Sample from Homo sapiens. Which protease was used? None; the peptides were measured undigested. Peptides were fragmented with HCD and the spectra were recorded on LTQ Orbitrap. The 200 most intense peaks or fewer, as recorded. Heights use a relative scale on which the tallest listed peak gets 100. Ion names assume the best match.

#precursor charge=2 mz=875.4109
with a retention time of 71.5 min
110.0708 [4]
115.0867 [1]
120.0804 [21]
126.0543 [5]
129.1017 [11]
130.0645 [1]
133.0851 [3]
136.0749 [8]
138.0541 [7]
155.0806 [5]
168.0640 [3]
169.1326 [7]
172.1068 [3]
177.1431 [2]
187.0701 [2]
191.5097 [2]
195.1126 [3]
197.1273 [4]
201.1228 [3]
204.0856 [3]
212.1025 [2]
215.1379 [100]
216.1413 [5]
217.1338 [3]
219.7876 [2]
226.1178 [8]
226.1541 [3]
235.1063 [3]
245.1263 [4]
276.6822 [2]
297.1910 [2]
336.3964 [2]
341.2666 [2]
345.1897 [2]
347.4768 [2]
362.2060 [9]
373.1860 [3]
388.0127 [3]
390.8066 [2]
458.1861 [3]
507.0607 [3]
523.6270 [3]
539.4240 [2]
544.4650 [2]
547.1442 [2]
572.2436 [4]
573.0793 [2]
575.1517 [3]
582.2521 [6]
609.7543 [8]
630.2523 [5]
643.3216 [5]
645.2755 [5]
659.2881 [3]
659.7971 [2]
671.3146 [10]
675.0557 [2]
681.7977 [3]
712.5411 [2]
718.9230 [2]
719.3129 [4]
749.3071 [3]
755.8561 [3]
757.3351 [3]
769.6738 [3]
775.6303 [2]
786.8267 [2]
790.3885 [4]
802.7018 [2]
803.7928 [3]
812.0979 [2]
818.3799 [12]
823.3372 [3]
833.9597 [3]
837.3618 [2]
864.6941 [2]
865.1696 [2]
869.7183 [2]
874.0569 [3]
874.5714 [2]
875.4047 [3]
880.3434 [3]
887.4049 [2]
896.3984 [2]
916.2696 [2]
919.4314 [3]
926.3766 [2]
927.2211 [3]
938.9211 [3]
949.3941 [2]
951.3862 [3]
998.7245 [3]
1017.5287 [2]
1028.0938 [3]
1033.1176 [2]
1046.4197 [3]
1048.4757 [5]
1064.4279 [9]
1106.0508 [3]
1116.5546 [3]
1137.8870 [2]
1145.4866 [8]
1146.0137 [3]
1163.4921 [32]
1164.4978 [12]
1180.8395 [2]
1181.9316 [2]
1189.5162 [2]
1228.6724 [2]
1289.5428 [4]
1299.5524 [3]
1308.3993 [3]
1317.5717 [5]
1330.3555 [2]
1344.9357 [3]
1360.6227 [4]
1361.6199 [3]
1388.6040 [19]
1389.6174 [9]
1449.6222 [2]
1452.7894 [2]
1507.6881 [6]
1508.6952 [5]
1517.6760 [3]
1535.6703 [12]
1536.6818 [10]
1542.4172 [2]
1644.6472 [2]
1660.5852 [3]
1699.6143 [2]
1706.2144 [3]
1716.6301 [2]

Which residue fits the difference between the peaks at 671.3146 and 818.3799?
Difference 147.0653, in line with phenylalanine (F) (residue mass 147.0684).

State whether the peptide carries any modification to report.
None to report.

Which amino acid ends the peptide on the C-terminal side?
Valine, i.e. V.

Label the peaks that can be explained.
215.1379 is y2 | 362.2060 is y3 | 197.1273 is b2 | 671.3146 is b6 | 818.3799 is b7 | 919.4314 is b8 | 1048.4757 is b9 | 1163.4921 is b10 | 582.2521 is b10^2 | 1317.5717 is b12 | 659.2881 is b12^2 | 1388.6040 is b13 | 1535.6703 is b14 | 1145.4866 is b10-H2O | 1299.5524 is b12-H2O | 1517.6760 is b14-H2O | 169.1326 is a2 | 643.3216 is a6 | 790.3885 is a7 | 1507.6881 is a14 | 875.4047 is precursor^2 | 155.0806 is int. PG | 217.1338 is int. FP-CO | 226.1178 is int. PGA | 245.1263 is int. FP | 373.1860 is int. PGAF | 572.2436 is int. PSSYH | 719.3129 is int. PSSYHF | 110.0708 is H immonium | 120.0804 is F immonium | 136.0749 is Y immonium | 216.1413 is y2+i | 1164.4978 is b10+i | 1389.6174 is b13+i | 1508.6952 is a14+i | 1536.6818 is b14+i

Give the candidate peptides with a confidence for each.
VPSSYHFTEDPGAFPV
Chance of being right: 99%

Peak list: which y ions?
y2 and y3.

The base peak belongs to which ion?
The ion observed at m/z 215.1379 is y2. It represents the last 2 residues (PV), charge 1+.